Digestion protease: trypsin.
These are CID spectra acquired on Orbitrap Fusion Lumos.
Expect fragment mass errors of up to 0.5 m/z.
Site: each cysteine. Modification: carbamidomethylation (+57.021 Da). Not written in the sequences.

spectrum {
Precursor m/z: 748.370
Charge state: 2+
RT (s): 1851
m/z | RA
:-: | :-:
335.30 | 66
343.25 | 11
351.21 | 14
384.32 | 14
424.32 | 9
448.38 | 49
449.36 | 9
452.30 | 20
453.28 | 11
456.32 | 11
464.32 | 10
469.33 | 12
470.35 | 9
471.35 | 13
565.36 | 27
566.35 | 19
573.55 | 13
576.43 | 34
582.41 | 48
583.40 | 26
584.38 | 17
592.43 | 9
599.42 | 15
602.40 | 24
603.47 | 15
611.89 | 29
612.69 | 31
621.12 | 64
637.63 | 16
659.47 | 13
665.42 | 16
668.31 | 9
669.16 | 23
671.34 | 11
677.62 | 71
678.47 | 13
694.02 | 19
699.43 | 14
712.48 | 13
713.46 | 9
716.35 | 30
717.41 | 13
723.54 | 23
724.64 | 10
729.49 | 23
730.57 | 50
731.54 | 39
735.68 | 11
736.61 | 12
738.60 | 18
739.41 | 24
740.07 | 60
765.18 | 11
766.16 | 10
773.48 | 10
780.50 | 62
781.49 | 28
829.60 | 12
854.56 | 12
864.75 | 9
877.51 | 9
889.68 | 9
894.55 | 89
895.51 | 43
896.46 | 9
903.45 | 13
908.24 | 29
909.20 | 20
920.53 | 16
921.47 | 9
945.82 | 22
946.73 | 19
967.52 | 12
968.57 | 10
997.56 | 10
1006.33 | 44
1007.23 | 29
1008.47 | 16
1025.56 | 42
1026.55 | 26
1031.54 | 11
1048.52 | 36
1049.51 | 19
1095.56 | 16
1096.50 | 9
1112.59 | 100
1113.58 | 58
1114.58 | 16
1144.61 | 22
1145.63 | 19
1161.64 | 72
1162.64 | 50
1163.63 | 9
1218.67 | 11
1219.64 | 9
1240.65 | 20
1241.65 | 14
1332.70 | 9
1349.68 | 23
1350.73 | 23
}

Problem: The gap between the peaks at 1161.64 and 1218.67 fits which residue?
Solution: Spacing 57.03 -> glycine (G), residue mass 57.02.

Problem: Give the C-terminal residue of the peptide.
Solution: Lysine (K).

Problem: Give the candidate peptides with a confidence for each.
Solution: AAIQSMNGFQIGMK
How sure: firm
Also possible: none found

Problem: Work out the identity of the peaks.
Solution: {"y3": 335.30, "b4": 384.32, "y4": 448.38, "y4 13C": 449.36, "b5": 471.35, "y5": 576.43, "b6": 602.40, "y11^2": 621.12, "y12^2": 677.62, "b7-NH3": 699.43, "b7": 716.35, "b7 13C": 717.41, "y6": 723.54, "y6 13C": 724.64, "precursor-H2O^2": 739.41, "b8": 773.48, "y7": 780.50, "y7 13C": 781.49, "y8-NH3": 877.51, "y8": 894.55, "y8 13C": 895.51, "b9-NH3": 903.45, "b9": 920.53, "b9 13C": 921.47, "y9": 1025.56, "y9 13C": 1026.55, "b10-NH3": 1031.54, "b10": 1048.52, "b10 13C": 1049.51, "y10-NH3": 1095.56, "y10-NH3 13C": 1096.50, "y10": 1112.59, "y10 13C": 1113.58, "b11-NH3": 1144.61, "b11-NH3 13C": 1145.63, "b11": 1161.64, "b11 13C": 1162.64, "b12": 1218.67, "b12 13C": 1219.64, "y11": 1240.65, "y11 13C": 1241.65, "b13-NH3": 1332.70, "b13": 1349.68, "b13 13C": 1350.73}

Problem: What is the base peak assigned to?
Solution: Peak at m/z 1112.59, assigned y10: the last 10 residues (SMNGFQIGMK), charge 1+.

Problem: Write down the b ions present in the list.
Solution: b4, b5, b6, b7, b8, b9, b10, b11, b12 and b13.

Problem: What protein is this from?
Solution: CUGBP Elav-like family member 1 (CELF1, Q92879), residues 457 to 470.

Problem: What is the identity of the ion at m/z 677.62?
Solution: The peak at m/z 677.62 belongs to y12^2, i.e. the last 12 residues (IQSMNGFQIGMK), charge 2+.